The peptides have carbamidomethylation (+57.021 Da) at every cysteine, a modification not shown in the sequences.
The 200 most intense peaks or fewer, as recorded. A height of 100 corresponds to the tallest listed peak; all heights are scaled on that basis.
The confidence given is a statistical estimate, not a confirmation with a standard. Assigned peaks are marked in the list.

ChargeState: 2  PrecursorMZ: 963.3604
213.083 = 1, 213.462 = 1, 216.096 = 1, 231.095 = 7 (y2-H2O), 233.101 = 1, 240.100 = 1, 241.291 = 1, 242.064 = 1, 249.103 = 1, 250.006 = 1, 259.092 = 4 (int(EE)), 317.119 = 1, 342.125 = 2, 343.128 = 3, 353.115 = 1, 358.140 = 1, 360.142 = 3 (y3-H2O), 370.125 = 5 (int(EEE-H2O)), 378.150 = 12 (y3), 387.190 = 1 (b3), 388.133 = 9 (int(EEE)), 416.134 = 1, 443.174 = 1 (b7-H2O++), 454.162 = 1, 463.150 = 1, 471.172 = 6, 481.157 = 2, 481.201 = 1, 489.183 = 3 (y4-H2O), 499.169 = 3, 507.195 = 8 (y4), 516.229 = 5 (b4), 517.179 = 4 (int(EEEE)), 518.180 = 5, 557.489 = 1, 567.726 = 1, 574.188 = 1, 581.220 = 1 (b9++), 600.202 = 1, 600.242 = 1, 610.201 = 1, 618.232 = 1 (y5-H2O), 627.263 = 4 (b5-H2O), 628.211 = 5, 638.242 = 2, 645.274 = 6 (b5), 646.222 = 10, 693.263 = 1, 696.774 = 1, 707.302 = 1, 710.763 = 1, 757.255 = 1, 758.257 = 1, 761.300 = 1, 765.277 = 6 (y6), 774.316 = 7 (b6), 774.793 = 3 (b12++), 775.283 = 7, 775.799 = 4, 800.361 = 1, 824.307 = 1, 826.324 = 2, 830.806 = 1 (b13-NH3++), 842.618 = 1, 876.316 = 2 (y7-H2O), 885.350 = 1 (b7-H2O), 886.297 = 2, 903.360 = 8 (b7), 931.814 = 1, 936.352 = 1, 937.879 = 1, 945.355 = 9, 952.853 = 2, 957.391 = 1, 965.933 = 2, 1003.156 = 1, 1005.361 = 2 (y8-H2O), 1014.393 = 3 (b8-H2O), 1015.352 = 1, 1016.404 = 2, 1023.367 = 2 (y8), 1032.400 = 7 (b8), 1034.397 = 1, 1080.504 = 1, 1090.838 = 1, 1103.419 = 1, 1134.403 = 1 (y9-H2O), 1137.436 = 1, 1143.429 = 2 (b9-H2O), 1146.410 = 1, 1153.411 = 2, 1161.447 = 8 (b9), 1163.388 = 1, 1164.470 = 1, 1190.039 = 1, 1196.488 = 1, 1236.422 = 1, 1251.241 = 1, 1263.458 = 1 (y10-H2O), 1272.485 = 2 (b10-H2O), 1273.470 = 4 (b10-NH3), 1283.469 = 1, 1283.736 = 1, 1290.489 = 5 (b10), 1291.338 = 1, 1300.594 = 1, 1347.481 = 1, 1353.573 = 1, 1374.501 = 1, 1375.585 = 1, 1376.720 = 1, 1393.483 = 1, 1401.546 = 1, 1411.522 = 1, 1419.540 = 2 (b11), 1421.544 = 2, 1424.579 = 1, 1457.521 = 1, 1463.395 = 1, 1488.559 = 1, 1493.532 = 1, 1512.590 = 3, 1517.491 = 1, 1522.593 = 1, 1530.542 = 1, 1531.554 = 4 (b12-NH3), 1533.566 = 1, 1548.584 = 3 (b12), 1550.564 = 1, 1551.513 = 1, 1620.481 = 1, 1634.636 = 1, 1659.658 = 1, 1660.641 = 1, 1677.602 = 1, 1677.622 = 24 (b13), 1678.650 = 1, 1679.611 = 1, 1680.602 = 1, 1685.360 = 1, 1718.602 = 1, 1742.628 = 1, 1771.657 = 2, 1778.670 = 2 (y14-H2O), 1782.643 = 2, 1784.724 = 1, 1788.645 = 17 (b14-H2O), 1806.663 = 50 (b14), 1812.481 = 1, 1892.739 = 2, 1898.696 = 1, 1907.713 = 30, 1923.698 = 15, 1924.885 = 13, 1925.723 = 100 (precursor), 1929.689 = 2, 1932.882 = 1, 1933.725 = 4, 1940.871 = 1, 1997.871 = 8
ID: EKEEEEEEEEEEEET
Confidence: very high
Other candidates: none found
Modified residues: none | Error: -0.3 ppm | Matched intensity: 61% | Bonds covered: 12 of 14 | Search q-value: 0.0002 | Protein's organism: Homo sapiens | Peptide ends: one end was not made by the enzyme | Stretches of unproven order: E1-E3

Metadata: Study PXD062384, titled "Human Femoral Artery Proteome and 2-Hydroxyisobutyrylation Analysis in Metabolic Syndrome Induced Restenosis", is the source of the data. Material from Homo sapiens was analysed. Peptides were generated by digestion with trypsin. What were the spectra measured on? timsTOF Pro. Multiply charged fragments may be listed at their singly charged m/z, since the data were charge-deconvoluted.